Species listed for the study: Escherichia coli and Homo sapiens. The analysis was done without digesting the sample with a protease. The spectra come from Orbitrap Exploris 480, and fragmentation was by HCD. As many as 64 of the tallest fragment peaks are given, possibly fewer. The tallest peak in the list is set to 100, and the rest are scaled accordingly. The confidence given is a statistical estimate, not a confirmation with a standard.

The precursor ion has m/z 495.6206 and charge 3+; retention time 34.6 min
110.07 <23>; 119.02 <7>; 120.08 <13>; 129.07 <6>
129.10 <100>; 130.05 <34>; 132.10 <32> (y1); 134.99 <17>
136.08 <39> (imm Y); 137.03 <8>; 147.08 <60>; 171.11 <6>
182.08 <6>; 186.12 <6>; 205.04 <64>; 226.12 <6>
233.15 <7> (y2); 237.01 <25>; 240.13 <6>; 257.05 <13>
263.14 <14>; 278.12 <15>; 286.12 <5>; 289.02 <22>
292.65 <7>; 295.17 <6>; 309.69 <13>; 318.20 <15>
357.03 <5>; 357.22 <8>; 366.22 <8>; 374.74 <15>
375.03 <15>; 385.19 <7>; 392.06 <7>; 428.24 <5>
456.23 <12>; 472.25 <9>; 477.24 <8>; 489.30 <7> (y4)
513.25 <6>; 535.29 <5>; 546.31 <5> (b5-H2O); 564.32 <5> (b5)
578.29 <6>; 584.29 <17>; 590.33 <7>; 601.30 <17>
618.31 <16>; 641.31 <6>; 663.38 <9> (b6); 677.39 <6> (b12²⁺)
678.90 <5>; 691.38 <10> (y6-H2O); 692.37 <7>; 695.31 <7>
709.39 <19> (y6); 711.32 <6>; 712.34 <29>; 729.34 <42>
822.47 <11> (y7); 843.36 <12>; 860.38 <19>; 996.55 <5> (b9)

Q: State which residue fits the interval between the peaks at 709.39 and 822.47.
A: A residue mass of 113.08, that of leucine or isoleucine (L/I), matches the observed gap of 113.08.

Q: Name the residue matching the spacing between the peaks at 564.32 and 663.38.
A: The match is valine (V): gap 99.06, residue mass 99.07.

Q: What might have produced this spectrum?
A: {"KSGKYVLGYKQTL": "confident, 99%"}

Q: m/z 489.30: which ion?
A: At m/z 489.30: y4, corresponding to the last 4 residues (KQTL), charge 1+.

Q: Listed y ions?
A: y1, y2, y4, y6 and y7.